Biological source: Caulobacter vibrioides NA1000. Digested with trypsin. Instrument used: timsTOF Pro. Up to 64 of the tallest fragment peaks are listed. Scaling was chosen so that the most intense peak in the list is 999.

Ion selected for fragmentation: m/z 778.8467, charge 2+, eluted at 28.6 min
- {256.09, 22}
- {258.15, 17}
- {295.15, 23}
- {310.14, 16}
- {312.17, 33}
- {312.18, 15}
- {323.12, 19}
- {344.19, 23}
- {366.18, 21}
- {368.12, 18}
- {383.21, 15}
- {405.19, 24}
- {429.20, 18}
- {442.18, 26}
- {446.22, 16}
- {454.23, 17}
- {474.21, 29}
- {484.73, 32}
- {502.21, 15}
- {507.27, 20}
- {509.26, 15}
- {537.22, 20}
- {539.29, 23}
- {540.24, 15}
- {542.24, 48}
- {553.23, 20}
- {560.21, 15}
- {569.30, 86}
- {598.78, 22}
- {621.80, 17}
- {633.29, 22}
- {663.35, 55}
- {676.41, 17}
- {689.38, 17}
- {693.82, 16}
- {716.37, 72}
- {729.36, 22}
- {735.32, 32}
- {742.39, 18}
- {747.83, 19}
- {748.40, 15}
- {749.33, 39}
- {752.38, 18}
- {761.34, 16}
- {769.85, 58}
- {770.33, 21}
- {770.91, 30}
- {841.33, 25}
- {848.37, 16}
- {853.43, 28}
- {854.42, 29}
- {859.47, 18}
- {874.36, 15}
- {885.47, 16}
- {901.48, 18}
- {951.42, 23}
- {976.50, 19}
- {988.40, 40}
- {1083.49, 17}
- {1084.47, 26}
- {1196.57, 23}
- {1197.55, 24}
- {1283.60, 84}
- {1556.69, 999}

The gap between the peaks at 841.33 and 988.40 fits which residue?
The peaks are 147.07 apart, matching phenylalanine (F) with residue mass 147.07.

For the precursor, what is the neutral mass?
The expression (m/z − 1.00728) × 2 evaluates to 1555.679 Da.

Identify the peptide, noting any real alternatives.
SGESLDDHFWAHR - secure, 99%

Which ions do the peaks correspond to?
1556.69 is p | 569.30 is y4 | 1283.60 is y10 | 716.37 is y5 | 769.85 is p-18(2+) | 542.24 is y8(2+) | 988.40 is b9 | 735.32 is y12(2+) | 484.73 is y7(2+) | 474.21 is b5 | 853.43 is y6 | 841.33 is b8 | 295.15 is y2-17 | 951.42 is y7-17 | 1196.57 is y9 | 598.78 is y9(2+) | 633.29 is y10-18(2+) | 770.33 is p-17(2+) | 1083.49 is y8 | 312.18 is y2 | 383.21 is y3